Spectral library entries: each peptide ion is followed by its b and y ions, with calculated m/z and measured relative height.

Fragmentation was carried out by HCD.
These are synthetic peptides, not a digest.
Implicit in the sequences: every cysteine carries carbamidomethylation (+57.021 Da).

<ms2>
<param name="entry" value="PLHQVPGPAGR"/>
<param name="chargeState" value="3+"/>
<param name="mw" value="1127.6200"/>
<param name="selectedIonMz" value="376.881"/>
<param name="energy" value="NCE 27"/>
<mz>175.119 200.619 211.144 229.130 232.140 238.634 277.656 288.169 303.178 327.190 336.695 348.203 400.230 457.252 459.749 476.262 516.291 554.305 575.330 653.373 729.404 781.432</mz>
<intensity>0.05 0.21 0.01 0.01 0.03 0.25 0.49 0.05 0.11 0.01 0.01 0.18 0.36 0.54 0.01 0.41 0.01 1.00 0.17 0.01 0.03 0.01</intensity>
<ann>"y(1)" "y(4) 2+" "b(2)" "y(5) 2+" "y(2)" "b(4) 2+" "y(6) 2+" "b(5) 2+" "y(3)" "y(7) 2+" "b(6) 2+" "b(3)" "y(4)" "y(5)" "y(9) 2+" "b(4)" "y(10) 2+" "y(6)" "b(5)" "y(7)" "b(7)" "y(8)"</ann>
</ms2>

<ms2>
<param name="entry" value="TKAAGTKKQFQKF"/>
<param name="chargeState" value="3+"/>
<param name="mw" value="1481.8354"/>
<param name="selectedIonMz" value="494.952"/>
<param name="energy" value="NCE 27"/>
<mz>166.086 230.150 294.181 301.187 329.698 372.224 393.745 413.235 422.240 429.246 457.775 477.282 527.806 530.293 531.309 556.317 569.308 591.835 595.338 627.354 658.388 659.385 691.401 697.367 825.462 953.557</mz>
<intensity>0.05 0.18 0.05 0.04 0.01 0.01 0.01 0.02 0.01 0.01 0.01 0.01 0.01 0.01 0.01 0.07 0.01 0.17 0.03 1.00 0.01 0.06 0.03 0.02 0.01 0.01</intensity>
<ann>"y(1)" "b(2)" "y(2)" "b(3)" "b(7) 2+" "b(4)" "b(8) 2+" "y(6) 2+" "y(3)" "b(5)" "b(9) 2+" "y(7) 2+" "y(8) 2+" "b(6)" "b(10) 2+" "y(9) 2+" "y(4)" "y(10) 2+" "b(11) 2+" "y(11) 2+" "b(7)" "b(12) 2+" "y(12) 2+" "y(5)" "y(6)" "y(7)"</ann>
</ms2>

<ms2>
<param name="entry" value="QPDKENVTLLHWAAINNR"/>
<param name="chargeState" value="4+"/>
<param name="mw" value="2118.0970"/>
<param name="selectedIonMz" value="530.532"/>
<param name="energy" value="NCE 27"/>
<mz>175.119 226.119 258.648 403.205 422.725 491.254 516.289 547.796 587.326 604.338 654.862 658.363 664.353 704.396 844.442 981.501</mz>
<intensity>0.03 0.14 0.02 0.25 0.04 0.28 0.19 0.24 0.41 0.38 1.00 0.46 0.04 0.08 0.39 0.07</intensity>
<ann>"y(1)" "b(2)" "y(4) 2+" "y(3)" "y(7) 2+" "y(8) 2+" "y(4)" "y(9) 2+" "y(5)" "y(10) 2+" "y(11) 2+" "y(6)" "y(17) 3+" "y(12) 2+" "y(7)" "y(8)"</ann>
</ms2>

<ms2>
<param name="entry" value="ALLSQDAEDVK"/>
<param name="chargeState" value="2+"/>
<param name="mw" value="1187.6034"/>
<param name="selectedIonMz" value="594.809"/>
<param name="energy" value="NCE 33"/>
<mz>147.113 185.128 246.181 298.213 361.208 385.245 402.690 446.206 490.251 502.748 561.288 676.315 804.373 891.405 1004.490</mz>
<intensity>0.34 0.97 0.27 0.16 0.16 0.06 0.04 0.06 0.12 0.09 0.24 0.33 0.24 1.00 0.53</intensity>
<ann>"y(1)" "b(2)" "y(2)" "b(3)" "y(3)" "b(4)" "y(7) 2+" "y(8) 2+" "y(4)" "y(9) 2+" "y(5)" "y(6)" "y(7)" "y(8)" "y(9)"</ann>
</ms2>

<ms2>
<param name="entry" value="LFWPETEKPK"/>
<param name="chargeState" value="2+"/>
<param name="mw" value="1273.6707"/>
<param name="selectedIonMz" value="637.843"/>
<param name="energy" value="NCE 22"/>
<mz>147.113 244.166 261.160 372.261 414.727 447.239 501.303 507.766 544.292 581.301 602.351 673.334 731.393 828.446 903.425 1014.525 1031.520 1161.594</mz>
<intensity>0.01 0.05 0.25 0.03 0.08 0.25 0.01 0.93 0.01 0.09 0.02 0.01 0.03 1.00 0.02 0.22 0.02 0.01</intensity>
<ann>"y(1)" "y(2)" "b(2)" "y(3)" "y(7) 2+" "b(3)" "y(4)" "y(8) 2+" "b(4)" "y(9) 2+" "y(5)" "b(5)" "y(6)" "y(7)" "b(7)" "y(8)" "b(8)" "y(9)"</ann>
</ms2>

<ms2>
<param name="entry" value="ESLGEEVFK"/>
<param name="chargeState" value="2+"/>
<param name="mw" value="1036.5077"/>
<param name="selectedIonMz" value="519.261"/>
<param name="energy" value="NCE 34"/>
<mz>147.113 217.082 294.181 330.166 354.682 387.187 393.250 411.224 516.230 522.292 651.335 708.356 744.341 821.440 908.472</mz>
<intensity>0.18 0.09 0.50 0.01 0.01 0.05 0.15 0.03 0.02 0.22 0.15 1.00 0.01 0.18 0.05</intensity>
<ann>"y(1)" "b(2)" "y(2)" "b(3)" "y(6) 2+" "b(4)" "y(3)" "y(7) 2+" "b(5)" "y(4)" "y(5)" "y(6)" "b(7)" "y(7)" "y(8)"</ann>
</ms2>

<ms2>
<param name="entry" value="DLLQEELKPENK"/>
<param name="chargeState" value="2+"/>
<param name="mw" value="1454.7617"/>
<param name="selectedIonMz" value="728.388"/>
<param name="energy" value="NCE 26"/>
<mz>147.113 229.118 261.156 342.202 390.198 470.261 487.251 557.791 598.314 599.304 614.333 615.346 670.875 841.430 857.473 969.525 986.515 1114.574 1195.620 1227.658</mz>
<intensity>0.16 0.58 0.27 0.29 0.03 0.10 1.00 0.27 0.05 0.14 0.58 0.23 0.19 0.21 0.23 0.10 0.43 0.29 0.09 0.07</intensity>
<ann>"y(1)" "b(2)" "y(2)" "b(3)" "y(3)" "b(4)" "y(4)" "y(9) 2+" "b(10) 2+" "b(5)" "y(10) 2+" "y(5)" "y(11) 2+" "b(7)" "y(7)" "b(8)" "y(8)" "y(9)" "b(10)" "y(10)"</ann>
</ms2>